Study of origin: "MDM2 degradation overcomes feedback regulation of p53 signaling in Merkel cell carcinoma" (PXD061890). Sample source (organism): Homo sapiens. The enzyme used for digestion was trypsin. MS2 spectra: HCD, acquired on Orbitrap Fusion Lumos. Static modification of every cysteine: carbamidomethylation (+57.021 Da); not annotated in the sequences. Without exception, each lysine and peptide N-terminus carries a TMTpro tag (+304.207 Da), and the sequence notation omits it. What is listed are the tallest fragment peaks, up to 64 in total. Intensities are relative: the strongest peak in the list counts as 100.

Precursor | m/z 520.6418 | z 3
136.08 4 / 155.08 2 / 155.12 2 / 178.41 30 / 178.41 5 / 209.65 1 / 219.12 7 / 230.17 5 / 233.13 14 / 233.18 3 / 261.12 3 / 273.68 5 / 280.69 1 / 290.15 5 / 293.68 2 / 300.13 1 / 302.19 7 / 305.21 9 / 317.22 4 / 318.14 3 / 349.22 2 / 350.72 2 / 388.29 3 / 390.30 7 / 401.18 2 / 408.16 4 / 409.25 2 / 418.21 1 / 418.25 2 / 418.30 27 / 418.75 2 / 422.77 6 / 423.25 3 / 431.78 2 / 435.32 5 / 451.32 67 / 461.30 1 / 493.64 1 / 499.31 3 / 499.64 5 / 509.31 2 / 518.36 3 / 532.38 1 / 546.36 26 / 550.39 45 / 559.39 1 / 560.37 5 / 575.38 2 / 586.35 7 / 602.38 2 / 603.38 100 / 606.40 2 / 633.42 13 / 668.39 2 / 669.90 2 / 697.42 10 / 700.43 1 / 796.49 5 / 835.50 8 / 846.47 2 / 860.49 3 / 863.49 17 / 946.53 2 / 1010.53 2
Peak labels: immonium Y (136.08) | int. GP (155.08) | int. PY-CO (233.13) | int. PY (261.12) | tag ion (305.21) | y3-CH4SO(2+) (317.22) | int. GPY (318.14) | y3(2+) (349.22) | a1 (390.30) | int. PYM(ox) (408.16) | b1 (418.30) | y1 (451.32) | prec-CH4SO(3+) (499.31) | prec-CH4SO(3+) 13C (499.64) | a2 (518.36) | y2-H2O (532.38) | b2 (546.36) | y2 (550.39) | a3 (575.38) | b3-NH3 (586.35) | b3 (603.38) | y3-CH4SO (633.42) | y3 (697.42) | b4 (700.43) | y4-CH4SO (796.49) | a5 (835.50) | b5-NH3 (846.47) | y4 (860.49) | b5 (863.49) | b6-CH4SO (946.53) | b6 (1010.53)
Proposed sequence: LQGPYM(ox)VK
Confidence in the match: 0.99
Also possible: n/a
Modifications: oxidation on M6; Monoisotopic mass: 1558.9038 Da; Precursor mass error: -0.2 ppm; Bond coverage: 7 of 7; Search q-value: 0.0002; Protein's organism: Homo sapiens